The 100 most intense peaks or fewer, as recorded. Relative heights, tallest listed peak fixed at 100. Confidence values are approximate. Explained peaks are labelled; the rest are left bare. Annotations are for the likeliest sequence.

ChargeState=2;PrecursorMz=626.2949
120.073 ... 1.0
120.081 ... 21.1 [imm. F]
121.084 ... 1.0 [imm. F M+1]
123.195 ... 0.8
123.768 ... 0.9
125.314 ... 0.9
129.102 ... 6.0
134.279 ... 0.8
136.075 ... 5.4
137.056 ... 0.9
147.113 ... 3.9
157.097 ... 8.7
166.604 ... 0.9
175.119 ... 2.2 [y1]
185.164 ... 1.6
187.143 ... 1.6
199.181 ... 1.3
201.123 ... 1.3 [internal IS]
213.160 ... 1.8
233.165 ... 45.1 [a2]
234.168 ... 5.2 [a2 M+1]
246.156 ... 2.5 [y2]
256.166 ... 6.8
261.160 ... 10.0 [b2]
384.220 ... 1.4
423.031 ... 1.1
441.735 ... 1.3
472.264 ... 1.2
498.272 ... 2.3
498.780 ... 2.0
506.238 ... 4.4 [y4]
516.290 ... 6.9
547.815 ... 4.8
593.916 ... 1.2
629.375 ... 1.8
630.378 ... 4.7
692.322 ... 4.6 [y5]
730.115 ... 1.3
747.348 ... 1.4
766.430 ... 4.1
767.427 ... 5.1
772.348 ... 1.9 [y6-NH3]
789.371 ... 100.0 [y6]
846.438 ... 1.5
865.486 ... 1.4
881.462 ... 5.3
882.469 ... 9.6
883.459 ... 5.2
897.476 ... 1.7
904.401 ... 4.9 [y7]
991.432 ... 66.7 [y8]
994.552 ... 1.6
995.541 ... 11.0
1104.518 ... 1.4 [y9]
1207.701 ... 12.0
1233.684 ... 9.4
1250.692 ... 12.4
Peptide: FISDPWMEAR - 0.99
Elemental formula: C57H82N14O16S | Theoretical neutral mass: 1250.5754 Da | Matched intensity: 64% | Bonds covered: 8 of 9 | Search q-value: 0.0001 | Protein match: Cystathionine beta-synthase (LOC113504890, A0A7E5WSQ6)

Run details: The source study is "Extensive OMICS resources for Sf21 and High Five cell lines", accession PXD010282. The study's record names Spodoptera frugiperda and Trichoplusia ni. Recorded for this sample: strain: High Five; material: cells; extract: tryptic peptides, high pH reversed-phase prefractionated; method: MaxQuant Andromeda peak list, HCD FTMS. Digestion enzyme: trypsin. Processing: isotope clusters collapsed and converted to charge 1; other peaks left as measured.